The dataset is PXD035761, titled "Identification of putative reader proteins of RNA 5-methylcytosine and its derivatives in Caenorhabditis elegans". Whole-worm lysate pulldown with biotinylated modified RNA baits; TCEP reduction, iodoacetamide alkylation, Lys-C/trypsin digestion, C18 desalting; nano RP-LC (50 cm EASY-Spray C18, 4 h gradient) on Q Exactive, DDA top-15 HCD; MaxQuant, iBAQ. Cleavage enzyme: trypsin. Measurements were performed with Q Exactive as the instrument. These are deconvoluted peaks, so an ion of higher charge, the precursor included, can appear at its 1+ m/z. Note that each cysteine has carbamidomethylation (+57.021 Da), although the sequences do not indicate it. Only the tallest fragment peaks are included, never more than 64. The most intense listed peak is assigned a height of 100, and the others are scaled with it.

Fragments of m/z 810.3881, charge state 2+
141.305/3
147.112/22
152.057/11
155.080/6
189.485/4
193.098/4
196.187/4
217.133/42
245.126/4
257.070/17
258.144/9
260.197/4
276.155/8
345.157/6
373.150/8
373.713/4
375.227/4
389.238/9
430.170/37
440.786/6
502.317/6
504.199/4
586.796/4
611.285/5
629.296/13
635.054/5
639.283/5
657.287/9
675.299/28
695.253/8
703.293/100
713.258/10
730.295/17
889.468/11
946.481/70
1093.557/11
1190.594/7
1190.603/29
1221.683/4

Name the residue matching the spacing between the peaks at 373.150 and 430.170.
For a gap of 57.020, the match is glycine (G), with residue mass 57.021.

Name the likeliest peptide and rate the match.
[-17.0265]-QNFGPFGSDNALLEK, very strong

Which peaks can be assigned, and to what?
y1+	147.112
int(GP)	155.080
int(PF-CO)	217.133
int(PF)	245.126
y2-H2O+	258.144
y2+	276.155
a3+	345.157
b3+	373.150
y3+	389.238
b4+	430.170
y4+	502.317
y11-H2O++	586.796
y8+	889.468
y9+	946.481
y10+	1093.557
y11+	1190.603

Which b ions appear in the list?
b3 and b4.

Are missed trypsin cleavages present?
None present.